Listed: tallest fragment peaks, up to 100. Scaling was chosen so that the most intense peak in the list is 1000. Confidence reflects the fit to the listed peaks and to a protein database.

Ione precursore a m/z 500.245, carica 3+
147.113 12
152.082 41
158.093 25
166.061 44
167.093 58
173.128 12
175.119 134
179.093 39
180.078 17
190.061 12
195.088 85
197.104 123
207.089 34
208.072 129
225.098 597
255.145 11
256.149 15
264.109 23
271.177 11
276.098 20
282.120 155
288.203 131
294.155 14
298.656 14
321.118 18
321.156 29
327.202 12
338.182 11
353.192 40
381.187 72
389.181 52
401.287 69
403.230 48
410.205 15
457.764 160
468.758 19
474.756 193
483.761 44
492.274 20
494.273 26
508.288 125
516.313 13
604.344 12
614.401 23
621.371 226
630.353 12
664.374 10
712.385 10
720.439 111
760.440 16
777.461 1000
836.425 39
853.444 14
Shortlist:
1. M[+15.9949]KYDESDNVLIR (90%)
Calculated mass: 1497.7133 Da
Matched intensity: 10%
Source protein: Mitochondrial import inner membrane translocase subunit TIM44 (Timm44, O35094)
Organism: Rattus norvegicus
Precursor neutral mass: 1497.713 Da
Residues whose order the peaks leave open: M1-D7, N8-V9
Labelled peaks:
175.119 → y1
288.203 → y2
401.287 → y3
158.093 → y1-NH3
614.401 → y5
271.177 → y2-NH3
712.385 → y6-NH3

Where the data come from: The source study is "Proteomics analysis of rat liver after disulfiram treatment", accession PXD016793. The sample under study is from Rattus norvegicus. The sample: strain: Sprague-Dawley; material: liver; treatment: disulfiram; dose: 100 mg/kg body weight; medium: standard diet; time: 12 weeks. Enzymatic digestion was performed using trypsin. Mass spectrometer Q Exactive, fragmentation HCD.